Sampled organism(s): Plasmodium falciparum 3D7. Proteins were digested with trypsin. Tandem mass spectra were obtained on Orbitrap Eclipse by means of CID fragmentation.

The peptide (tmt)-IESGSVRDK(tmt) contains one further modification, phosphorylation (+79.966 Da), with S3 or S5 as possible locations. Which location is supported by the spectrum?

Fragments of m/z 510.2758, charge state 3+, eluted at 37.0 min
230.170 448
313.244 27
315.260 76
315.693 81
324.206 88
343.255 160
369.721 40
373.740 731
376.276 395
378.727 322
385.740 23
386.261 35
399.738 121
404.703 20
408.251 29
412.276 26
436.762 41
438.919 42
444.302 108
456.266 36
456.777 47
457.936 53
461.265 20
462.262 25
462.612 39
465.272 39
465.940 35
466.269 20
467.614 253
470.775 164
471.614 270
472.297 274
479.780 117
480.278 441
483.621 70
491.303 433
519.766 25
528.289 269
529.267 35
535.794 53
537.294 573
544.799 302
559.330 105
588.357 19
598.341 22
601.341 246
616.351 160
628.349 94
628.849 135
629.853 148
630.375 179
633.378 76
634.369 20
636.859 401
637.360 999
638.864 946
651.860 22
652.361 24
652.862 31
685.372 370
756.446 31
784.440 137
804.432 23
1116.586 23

b3 at 559.330 and b4 at 616.351: consistent with S5, not with S3. The modification resides on S5; written in full, (tmt)-IESGS(ph)VRDK(tmt).

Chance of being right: 99%
Peak labels:
- y4 2+, 373.740
- tag ion, 230.170
- y7-H3PO4 2+, 480.278
- y2, 491.303
- y1, 376.276
- b5-H3PO4, 685.372
- y8-H3PO4 2+, 544.799
- b2, 472.297
- b8-H3PO4 2+, 528.289
- y3-NH3, 630.375
- b7-H3PO4 2+, 470.775
- b1, 343.255
- b4, 616.351
- b6-H3PO4, 784.440
- a2, 444.302
- b3, 559.330
- y3 2+, 324.206
- y3-NH3 2+, 315.693
- a1, 315.260
- y6-H3PO4 2+, 436.762
- y7 2+, 529.267
- y5-H3PO4 2+, 408.251
- b7 2+, 519.766
- b4-H2O, 598.341
- a4, 588.357